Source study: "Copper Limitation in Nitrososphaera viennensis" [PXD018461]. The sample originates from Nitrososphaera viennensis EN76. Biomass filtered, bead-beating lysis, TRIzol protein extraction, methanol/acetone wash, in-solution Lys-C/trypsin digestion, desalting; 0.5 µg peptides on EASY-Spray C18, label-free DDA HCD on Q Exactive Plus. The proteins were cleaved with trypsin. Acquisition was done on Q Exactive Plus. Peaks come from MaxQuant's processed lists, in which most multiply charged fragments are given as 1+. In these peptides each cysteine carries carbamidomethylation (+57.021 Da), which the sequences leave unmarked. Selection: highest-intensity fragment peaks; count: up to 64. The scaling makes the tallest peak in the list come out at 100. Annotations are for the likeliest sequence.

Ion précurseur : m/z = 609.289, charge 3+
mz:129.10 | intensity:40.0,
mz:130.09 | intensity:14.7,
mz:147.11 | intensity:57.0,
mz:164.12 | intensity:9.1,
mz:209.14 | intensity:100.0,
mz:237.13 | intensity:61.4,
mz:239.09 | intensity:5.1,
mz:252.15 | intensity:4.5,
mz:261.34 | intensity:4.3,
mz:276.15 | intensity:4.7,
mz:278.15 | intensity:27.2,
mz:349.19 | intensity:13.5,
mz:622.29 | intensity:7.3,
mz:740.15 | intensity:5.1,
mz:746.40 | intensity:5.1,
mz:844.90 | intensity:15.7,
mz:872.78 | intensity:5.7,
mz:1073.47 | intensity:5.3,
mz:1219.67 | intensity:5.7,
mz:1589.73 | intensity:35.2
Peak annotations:
* 129.10 = y1-H2O
* 130.09 = y1-NH3
* 147.11 = y1
* 209.14 = a2
* 237.13 = b2
* 278.15 = y2
* 349.19 = y3
* 622.29 = b11++
* 844.90 = y15++
* 1589.73 = y14
Leading candidate: HVTADRYESSPYAAMK (90%)
Modifications: none
Matched intensity: 87%
Bonds covered: 6 of 15
Protein's organism: Nitrososphaera viennensis
Residues whose order the peaks leave open: T3-P11, Y12-A13